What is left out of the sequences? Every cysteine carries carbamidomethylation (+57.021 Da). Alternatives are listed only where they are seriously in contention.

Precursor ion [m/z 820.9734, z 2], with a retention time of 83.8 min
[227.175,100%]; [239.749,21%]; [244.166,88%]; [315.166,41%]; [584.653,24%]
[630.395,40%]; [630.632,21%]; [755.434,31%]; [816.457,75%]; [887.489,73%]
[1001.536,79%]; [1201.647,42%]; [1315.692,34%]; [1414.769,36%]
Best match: LIVNK[+72.0211]NAGETLLQR (90%)
PTMs: lactylation on K5; Chemical formula: C71H125N21O23; Theoretical neutral mass: 1639.9257 Da; Mass error: +4.0 ppm; Explained intensity: 78%; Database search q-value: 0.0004; Residues the ladder does not order: G8-E9, T10-R14
Identified fragments:
b2: 227.175
internal NK[+72.0211]: 315.166
y5: 630.395
y13-H2O^2: 755.434
y7: 816.457
y8: 887.489
y9: 1001.536
y10: 1201.647
y11: 1315.692
y12: 1414.769

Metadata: The sample analysed here came from Homo sapiens. The sample: strain: HepG2; material: cells; health: hepatoblastoma; genotype: SIRT1 knockout; extract: lysine lactylation peptide enrichment (pan anti-Kla). Digestion of the proteins employed trypsin. MS/MS on Q Exactive HF, fragmentation by HCD.